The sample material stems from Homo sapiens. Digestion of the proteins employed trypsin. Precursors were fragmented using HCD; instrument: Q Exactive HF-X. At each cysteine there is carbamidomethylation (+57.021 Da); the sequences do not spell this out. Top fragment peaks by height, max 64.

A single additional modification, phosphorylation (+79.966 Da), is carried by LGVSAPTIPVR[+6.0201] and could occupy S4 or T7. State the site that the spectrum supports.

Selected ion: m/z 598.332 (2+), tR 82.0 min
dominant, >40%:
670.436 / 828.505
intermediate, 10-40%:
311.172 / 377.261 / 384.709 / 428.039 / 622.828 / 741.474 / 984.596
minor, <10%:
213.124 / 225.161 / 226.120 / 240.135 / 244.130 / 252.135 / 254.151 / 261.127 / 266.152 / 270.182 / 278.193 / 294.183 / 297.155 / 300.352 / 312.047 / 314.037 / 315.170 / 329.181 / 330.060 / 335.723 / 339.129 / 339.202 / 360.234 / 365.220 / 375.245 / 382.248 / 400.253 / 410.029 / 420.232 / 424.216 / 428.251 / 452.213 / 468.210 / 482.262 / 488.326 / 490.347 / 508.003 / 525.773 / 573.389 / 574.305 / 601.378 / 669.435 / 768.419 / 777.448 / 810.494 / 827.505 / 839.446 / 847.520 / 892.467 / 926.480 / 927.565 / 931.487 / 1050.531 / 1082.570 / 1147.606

The assignment to T7 agrees with y6^2+ at 384.709, y6 at 768.419 and y7 at 839.446, while the assignment to S4 does not. The modification is on T7: LGVSAPT[+79.9663]IPVR[+6.0201].

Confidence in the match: 0.99
Labelled peaks:
  377.261 y3
  490.347 y4
  768.419 y6
  384.709 y6^2+
  839.446 y7
  420.232 y7^2+
  926.480 y8
  1082.570 y10
  270.182 b3
  428.251 b5
  360.234 y3-17
  573.389 y5-98
  670.436 y6-98
  335.723 y6-98^2+
  741.474 y7-98
  828.505 y8-98
  927.565 y9-98
  984.596 y10-98
  339.202 b4-18
  400.253 a5
  226.120 int GVS-18
  244.130 int GVS
  315.170 int GVSA